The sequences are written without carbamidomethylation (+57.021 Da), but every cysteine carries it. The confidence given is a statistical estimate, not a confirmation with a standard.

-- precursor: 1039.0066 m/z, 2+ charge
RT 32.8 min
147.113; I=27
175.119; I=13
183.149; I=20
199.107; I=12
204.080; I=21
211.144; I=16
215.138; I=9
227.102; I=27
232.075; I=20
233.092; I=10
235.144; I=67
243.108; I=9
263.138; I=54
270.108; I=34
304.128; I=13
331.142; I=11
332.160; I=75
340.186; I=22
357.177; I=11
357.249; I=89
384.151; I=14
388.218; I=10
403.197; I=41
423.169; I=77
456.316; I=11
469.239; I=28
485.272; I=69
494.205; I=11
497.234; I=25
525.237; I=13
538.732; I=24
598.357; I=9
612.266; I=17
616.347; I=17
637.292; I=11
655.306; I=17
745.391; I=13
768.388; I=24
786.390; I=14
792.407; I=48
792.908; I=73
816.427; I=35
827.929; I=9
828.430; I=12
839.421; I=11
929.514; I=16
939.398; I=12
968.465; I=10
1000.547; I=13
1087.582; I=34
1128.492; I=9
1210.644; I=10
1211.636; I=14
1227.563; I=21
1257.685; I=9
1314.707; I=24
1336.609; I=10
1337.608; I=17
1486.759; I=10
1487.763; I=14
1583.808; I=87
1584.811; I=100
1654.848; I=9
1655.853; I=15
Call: VYCAPGN[+0.9840]GGISAIAECVPIK 0.98
Elemental formula: C90H145N23O29S2
Theoretical neutral mass: 2076.0020 Da
Precursor mass error: -1.6 ppm
Share of listed intensity explained: 63%
Cleavages seen: 15 of 19
Measured neutral mass: 2075.999 Da
Order taken from the database: V1-Y2, G6-N7, G9-I10, P18-I19
Assignments:
147.113; I=27 [y1]
175.119; I=13 [?]
183.149; I=20 [int. PI-28]
199.107; I=12 [?]
204.080; I=21 [int. CA-28]
211.144; I=16 [int. PI]
215.138; I=9 [?]
227.102; I=27 [?]
232.075; I=20 [int. CA]
233.092; I=10 [?]
235.144; I=67 [a2]
243.108; I=9 [?]
263.138; I=54 [b2]
270.108; I=34 [int. PGN[+0.9840]]
304.128; I=13 [?]
331.142; I=11 [?]
332.160; I=75 [?]
340.186; I=22 [?]
357.177; I=11 [?]
357.249; I=89 [y3]
384.151; I=14 [int. PGN[+0.9840]GG]
388.218; I=10 [?]
403.197; I=41 [?]
423.169; I=77 [b3]
456.316; I=11 [y4]
469.239; I=28 [?]
485.272; I=69 [?]
494.205; I=11 [b4]
497.234; I=25 [int. PGN[+0.9840]GGI]
525.237; I=13 [?]
538.732; I=24 [?]
598.357; I=9 [?]
612.266; I=17 [?]
616.347; I=17 [y5]
637.292; I=11 [?]
655.306; I=17 [?]
745.391; I=13 [y6]
768.388; I=24 [?]
786.390; I=14 [?]
792.407; I=48 [y16^2]
792.908; I=73 [y16^2 13C]
816.427; I=35 [y7]
827.929; I=9 [y17^2]
828.430; I=12 [y17^2 13C]
839.421; I=11 [?]
929.514; I=16 [y8]
939.398; I=12 [?]
968.465; I=10 [?]
1000.547; I=13 [y9]
1087.582; I=34 [y10]
1128.492; I=9 [?]
1210.644; I=10 [?]
1211.636; I=14 [?]
1227.563; I=21 [?]
1257.685; I=9 [y12]
1314.707; I=24 [y13]
1336.609; I=10 [?]
1337.608; I=17 [?]
1486.759; I=10 [y15]
1487.763; I=14 [y15 13C]
1583.808; I=87 [y16]
1584.811; I=100 [y16 13C]
1654.848; I=9 [y17]
1655.853; I=15 [y17 13C]

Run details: The sample: organism: SEM1b microbial consortium (Ruminiclostridium thermocellum, Coprothermobacter proteolyticus, Methanothermobacter thermautotrophicus and others); material: cells from culture; medium: spruce cellulose medium; time: 18 h. Digestion of the proteins employed trypsin. Setup: Q Exactive, HCD.